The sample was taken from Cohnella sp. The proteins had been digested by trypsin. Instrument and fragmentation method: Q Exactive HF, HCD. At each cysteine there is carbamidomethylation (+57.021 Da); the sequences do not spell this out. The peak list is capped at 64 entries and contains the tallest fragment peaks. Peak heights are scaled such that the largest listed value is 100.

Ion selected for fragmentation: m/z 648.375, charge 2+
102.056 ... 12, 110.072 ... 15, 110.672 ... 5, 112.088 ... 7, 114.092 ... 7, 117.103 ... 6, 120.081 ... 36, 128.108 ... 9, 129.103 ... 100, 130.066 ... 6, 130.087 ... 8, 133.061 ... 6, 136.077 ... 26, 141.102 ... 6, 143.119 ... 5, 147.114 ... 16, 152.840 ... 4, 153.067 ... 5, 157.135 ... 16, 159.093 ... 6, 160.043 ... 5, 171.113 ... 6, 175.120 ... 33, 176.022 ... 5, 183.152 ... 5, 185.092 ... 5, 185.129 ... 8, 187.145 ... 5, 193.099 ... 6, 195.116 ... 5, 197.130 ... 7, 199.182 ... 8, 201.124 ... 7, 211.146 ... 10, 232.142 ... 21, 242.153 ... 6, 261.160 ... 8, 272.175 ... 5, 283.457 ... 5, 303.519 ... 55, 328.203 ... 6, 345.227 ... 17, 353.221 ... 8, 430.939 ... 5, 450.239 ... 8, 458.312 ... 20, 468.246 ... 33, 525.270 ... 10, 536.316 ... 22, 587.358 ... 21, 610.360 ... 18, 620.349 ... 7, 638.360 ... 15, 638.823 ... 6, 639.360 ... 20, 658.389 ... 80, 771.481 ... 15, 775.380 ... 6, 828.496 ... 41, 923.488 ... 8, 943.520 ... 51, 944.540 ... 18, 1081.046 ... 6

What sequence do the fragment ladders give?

With a charge of 2+, the precursor at m/z 648.375 amounts to 1294.735 Da as a neutral molecule.

Reading from the C-terminal end, the y series starts at water plus a proton (19.018):
y1 175.120: +156.102 = R
y2 232.142: +57.022 = G
y3 345.227: +113.085 = L/I
y4 458.312: +113.085 = L/I
y5 587.358: +129.046 = E
y6 658.389: +71.031 = A
y7 771.481: +113.092 = L/I
y8 828.496: +57.015 = G
y9 943.520: +115.024 = D
Taking the last y ion from MH+ leaves 352.22 = residues not identified by this step

From the N-terminus, the b series, with one proton (1.007) as its origin:
b? 353.221: +352.214 = residues not identified by this step
b? 468.246: +115.025 = D
b? 525.270: +57.024 = G
b? 638.360: +113.090 = L/I

Together the steps give [352.214 Da]DGLAELLGR, with each open stretch written as its mass. Read L as L or I.

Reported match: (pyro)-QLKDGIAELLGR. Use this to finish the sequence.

352.214 Da is (pyro)-QLK, whose residues add up to 352.211.
Whole peptide: calculated 1294.725 Da, measured 1294.735.

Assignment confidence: 99%
Fragment annotation: y1 at 175.12 | y2 at 232.14 | y3 at 345.23 | y4 at 458.31 | y5 at 587.36 | y6 at 658.39 | y7 at 771.48 | y8 at 828.50 | y9 at 943.52 | y10++ at 536.32 | b3 at 353.22 | b4 at 468.25 | b5 at 525.27 | b6 at 638.36 | y3-NH3 at 328.20 | b4-H2O at 450.24 | b6-H2O at 620.35 | a2 at 197.13 | a6 at 610.36 | prec-H2O++ at 639.36 | int. GI-CO at 143.12 | int. IA-CO at 157.14 | int. GI at 171.11 | int. IA at 185.13 | int. GIA at 242.15 | E immonium at 102.06 | R-NH3 immonium at 112.09